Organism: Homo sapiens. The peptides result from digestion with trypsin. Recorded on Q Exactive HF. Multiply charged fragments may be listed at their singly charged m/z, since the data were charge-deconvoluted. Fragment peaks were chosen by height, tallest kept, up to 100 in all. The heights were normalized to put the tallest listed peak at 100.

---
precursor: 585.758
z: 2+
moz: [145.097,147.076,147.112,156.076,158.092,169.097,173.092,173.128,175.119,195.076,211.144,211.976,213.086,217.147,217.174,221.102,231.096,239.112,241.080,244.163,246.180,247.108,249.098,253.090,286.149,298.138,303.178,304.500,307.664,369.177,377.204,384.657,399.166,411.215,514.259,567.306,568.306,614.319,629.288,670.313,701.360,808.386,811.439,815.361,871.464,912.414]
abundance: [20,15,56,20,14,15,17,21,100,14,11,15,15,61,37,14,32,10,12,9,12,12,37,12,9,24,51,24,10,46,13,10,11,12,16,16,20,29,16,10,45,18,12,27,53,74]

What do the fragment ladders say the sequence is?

Precursor neutral mass is 1169.501 Da (m/z 585.758, charge state 2+).

y ladder (C-terminus first), start = water + proton (19.018):
y1 147.112: +128.094 = K
y3 377.204: +230.092 = possibly E + T, or M + V
y4 514.259: +137.055 = H
y5 629.288: +115.029 = D
y6 815.361: +186.073 = W
y7 912.414: +97.053 = P
Spacing between the final y ion and MH+: 258.09 = possibly E + E

So far the sequence reads {258.09}PWDH{230.092}K, with masses in place of the unread parts.

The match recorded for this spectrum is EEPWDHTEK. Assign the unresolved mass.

258.09 Da is EE, whose residues add up to 258.085.
230.092 Da is TE, whose residues add up to 230.090.
Calculated mass 1169.499 Da; observed 1169.501 Da.

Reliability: confident
Labelled peaks:
912.41: y7
147.11: y1
231.10: a2
815.36: y6
629.29: y5
514.26: y4
377.20: y3
241.08: b2-H2O
399.17: PWD internal